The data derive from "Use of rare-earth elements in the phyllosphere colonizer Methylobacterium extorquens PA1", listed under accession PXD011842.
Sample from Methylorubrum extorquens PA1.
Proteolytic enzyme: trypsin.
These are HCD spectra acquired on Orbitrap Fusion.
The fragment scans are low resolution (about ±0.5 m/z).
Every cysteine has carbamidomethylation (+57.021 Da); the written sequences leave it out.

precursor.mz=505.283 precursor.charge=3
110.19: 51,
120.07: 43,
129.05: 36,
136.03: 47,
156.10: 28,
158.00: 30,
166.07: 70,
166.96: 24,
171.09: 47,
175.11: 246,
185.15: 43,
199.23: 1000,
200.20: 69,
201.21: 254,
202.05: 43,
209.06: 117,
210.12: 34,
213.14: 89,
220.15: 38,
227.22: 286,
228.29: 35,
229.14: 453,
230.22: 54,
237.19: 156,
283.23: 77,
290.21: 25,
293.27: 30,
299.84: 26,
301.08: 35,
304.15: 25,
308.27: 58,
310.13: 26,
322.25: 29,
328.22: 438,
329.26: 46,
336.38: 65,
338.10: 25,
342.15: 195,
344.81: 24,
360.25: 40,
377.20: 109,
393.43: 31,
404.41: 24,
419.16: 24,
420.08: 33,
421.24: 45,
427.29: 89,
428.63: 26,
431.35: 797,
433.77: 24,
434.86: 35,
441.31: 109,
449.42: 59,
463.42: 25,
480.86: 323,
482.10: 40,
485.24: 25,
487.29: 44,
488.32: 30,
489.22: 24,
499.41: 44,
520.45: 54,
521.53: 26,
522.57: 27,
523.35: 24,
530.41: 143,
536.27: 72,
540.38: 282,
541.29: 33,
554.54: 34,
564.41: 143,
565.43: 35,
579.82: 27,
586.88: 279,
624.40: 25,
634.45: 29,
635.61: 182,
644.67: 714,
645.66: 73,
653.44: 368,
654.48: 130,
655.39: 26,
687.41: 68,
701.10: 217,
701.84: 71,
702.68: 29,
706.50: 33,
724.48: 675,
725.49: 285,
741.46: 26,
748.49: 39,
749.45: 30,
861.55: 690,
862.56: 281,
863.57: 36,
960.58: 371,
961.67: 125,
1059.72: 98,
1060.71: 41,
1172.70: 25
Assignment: LLDLVVHALYSDR
Est. probability: 99%
Modifications: none; Chemical formula: C69H112N18O20; Monoisotopic mass: 1512.8300 Da; Share of listed intensity explained: 61%; Cleavages seen: 10 of 12; Source protein: Chaperone protein HtpG (htpG, A9W1H7); Taxon: Methylorubrum extorquens; Order taken from the database: V6-H7, A8-L9
Identified fragments: 110.19 H immonium | 136.03 Y immonium | 175.11 y1 | 199.23 a2 | 227.22 b2 | 290.21 y2 | 342.15 b3 | 377.20 y3 | 427.29 a4 | 431.35 y7^2+ or b8^2+ | 480.86 y8^2+ | 530.41 y9^2+ | 540.38 y4 | 541.29 y4 isotope | 554.54 b5 | 586.88 y10^2+ | 644.67 y11^2+ | 653.44 y5 or b6 | 701.10 y12^2+ | 724.48 y6 | 725.49 y6 isotope | 861.55 y7 or b8 | 960.58 y8 | 961.67 y8 isotope | 1059.72 y9 | 1060.71 y9 isotope | 1172.70 y10